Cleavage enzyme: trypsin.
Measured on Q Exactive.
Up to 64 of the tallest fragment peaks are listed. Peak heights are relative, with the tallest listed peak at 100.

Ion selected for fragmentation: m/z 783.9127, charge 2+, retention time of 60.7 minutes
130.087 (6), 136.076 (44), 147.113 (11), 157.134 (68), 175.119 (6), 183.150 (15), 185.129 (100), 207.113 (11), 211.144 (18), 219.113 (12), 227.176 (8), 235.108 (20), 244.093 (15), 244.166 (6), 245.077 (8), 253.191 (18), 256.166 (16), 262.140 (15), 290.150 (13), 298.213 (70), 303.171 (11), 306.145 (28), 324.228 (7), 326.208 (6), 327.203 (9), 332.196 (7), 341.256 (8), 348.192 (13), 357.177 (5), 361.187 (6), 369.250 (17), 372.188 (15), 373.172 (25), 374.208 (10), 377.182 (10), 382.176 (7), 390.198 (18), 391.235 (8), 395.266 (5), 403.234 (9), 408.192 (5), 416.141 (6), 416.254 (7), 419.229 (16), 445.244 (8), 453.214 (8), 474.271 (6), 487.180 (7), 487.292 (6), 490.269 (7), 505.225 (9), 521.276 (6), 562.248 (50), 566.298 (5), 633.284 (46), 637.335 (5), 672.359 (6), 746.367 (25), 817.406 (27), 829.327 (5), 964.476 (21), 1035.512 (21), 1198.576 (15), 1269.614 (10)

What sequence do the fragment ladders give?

Converting the precursor at m/z 783.9127 (2+) to neutral mass gives 1565.811 Da.

Series: y; read from: C-terminus; start: water plus a proton (19.018):
y1 147.113: +128.095 = K
y2 262.140: +115.027 = D
y3 390.198: +128.058 = Q
y4 505.225: +115.027 = D
y5 562.248: +57.023 = G
y6 633.284: +71.036 = A
y7 746.367: +113.083 = L/I
y8 817.406: +71.039 = A
y9 964.476: +147.070 = F
y10 1035.512: +71.036 = A
y11 1198.576: +163.064 = Y
y12 1269.614: +71.038 = A
Gap between the last y ion and the whole peptide (MH+): 297.20 = residues left unassigned

b fragments, read from the N-terminus, starting with one proton (1.007):
b2 185.129: +184.122 = tentatively A + L/I, order unknown
b3 298.213: +113.084 = L/I
b4 369.250: +71.037 = A

Combined: [184.122]LAYAFALAGDQDK. These steps give only the mass of each gap. Read L as L or I.

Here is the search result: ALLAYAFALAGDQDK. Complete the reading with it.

- AL: calculated 184.121, observed 184.122
The whole peptide comes to 1565.809 Da, against 1565.811 measured.

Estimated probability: 99%
Peaks accounted for: y1 = 147.113; y2 = 262.140; y3 = 390.198; y4 = 505.225; y5 = 562.248; y6 = 633.284; y7 = 746.367; y8 = 817.406; y9 = 964.476; y10 = 1035.512; y11 = 1198.576; y12 = 1269.614; b2 = 185.129; b3 = 298.213; b4 = 369.250; y1-17 = 130.087; y3-18 = 372.188; y3-17 = 373.172; a2 = 157.134; a4 = 341.256; internal AY-28 = 207.113; internal AF = 219.113; internal LL = 227.176; internal AY = 235.108; internal DQ = 244.093; internal ALA = 256.166; internal AFA = 290.150; internal AYA = 306.145; internal FAL = 332.196; internal LAY = 348.192; internal LAGD = 357.177; internal YAF = 382.176; internal AFAL = 403.234; internal GDQD = 416.141; internal LAYA = 419.229; internal AYAF = 453.214; imm(Y) = 136.076